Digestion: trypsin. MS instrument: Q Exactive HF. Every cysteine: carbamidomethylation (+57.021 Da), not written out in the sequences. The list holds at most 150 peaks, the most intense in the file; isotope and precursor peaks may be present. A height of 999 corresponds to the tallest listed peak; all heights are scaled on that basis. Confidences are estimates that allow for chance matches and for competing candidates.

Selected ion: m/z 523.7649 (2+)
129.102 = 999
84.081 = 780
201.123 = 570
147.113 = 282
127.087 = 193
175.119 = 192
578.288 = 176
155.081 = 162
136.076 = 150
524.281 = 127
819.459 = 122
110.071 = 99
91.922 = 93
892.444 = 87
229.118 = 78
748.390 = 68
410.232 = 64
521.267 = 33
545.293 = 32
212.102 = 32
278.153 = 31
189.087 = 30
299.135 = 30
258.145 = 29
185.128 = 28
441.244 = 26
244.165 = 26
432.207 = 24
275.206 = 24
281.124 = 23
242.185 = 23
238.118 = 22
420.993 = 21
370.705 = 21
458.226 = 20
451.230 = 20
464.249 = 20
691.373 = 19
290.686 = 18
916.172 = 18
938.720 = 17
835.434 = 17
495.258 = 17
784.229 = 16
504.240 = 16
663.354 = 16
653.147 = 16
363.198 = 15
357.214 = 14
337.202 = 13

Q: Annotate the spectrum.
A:
y(1) +R: 175.119
y(3) +ST: 363.198
y(4) +T: 464.249
y(5) +G: 521.267
y(6) +G: 578.288
y(7) +L: 691.373
y(8) +G: 748.390
y(9) +S: 835.434
y(10) +G: 892.444
y(11)^2 +P: 495.258
b(2) +GP: 155.081
b(3) +G: 212.102
b(4) +S: 299.135
y(5)-NH3: 504.240
b(4)-H2O: 281.124
b(6)-H2O: 451.230
a(2): 127.087
internal-SGL: 258.145

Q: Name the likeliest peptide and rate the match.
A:
1. GPGSGLGGTSTR (prob. 99%)

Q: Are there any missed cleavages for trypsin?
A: Missed sites: 0.

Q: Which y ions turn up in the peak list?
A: y1, y3, y4, y5, y6, y7, y8, y9, y10 and y11.

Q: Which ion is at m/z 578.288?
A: The ion y(6) gives the peak at m/z 578.288; it corresponds to the last 6 residues (GGTSTR), charge 1+.